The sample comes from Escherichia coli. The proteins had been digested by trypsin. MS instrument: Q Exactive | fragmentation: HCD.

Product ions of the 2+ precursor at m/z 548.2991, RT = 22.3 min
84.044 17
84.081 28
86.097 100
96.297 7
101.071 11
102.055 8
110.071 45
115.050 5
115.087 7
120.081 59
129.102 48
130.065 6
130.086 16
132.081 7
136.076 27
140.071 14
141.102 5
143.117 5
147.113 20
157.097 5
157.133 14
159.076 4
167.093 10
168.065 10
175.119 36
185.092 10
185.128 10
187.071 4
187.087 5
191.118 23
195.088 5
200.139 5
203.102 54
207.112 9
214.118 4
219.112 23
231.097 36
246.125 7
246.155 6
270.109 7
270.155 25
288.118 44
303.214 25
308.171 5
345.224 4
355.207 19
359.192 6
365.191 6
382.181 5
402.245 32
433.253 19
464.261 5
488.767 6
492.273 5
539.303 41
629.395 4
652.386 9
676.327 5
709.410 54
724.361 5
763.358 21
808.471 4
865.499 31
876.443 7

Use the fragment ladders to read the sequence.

Precursor neutral mass is 1094.584 Da (m/z 548.2991, charge state 2+).

y ions in order from the C-terminus, measured from water plus a proton (19.018):
y1 175.119: +156.101 = R
y2 246.155: +71.036 = A
y3 345.224: +99.069 = V
y4 402.245: +57.021 = G
y5 539.303: +137.058 = H
y6 652.386: +113.083 = L/I
y7 709.410: +57.024 = G
y8 808.471: +99.061 = V
y9 865.499: +57.028 = G
From the final y ion to the whole peptide (MH+): 230.09 = a gap that may be E + T, or M + V (this step gives no order)

b series, N-terminal end first, starting from the mass of a proton (1.007):
b2 231.097: +230.090 = a gap that may be E + T, or M + V (this step gives no order)
b3 288.118: +57.021 = G

Result: {230.090}GVGLHGVAR, incomplete where a mass is shown. Leu and Ile weigh the same, so both are written L.

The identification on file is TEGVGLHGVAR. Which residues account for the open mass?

230.090 = TE (calculated 230.090)
Calculated mass 1094.583 Da; observed 1094.584 Da.

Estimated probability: 0.99
Assigned peaks: [(175.119, "y(1) +R"), (246.155, "y(2) +A"), (345.224, "y(3) +V"), (402.245, "y(4) +G"), (539.303, "y(5) +H"), (270.155, "y(5)++"), (652.386, "y(6) +L"), (709.410, "y(7) +G"), (355.207, "y(7)++"), (808.471, "y(8) +V"), (865.499, "y(9) +G"), (433.253, "y(9)++"), (231.097, "b(2) +TE"), (288.118, "b(3) +G"), (488.767, "y(10)-H2O++"), (270.109, "b(3)-H2O"), (203.102, "a(2)"), (129.102, "internal GV-CO"), (157.097, "internal GV"), (159.076, "internal EG-CO"), (167.093, "internal HG-CO"), (187.071, "internal EG"), (195.088, "internal HG"), (214.118, "internal GVG"), (308.171, "internal GLH"), (365.191, "internal GLHG"), (84.044, "imm. E-H2O"), (86.097, "imm. L/I"), (102.055, "imm. E"), (110.071, "imm. H")]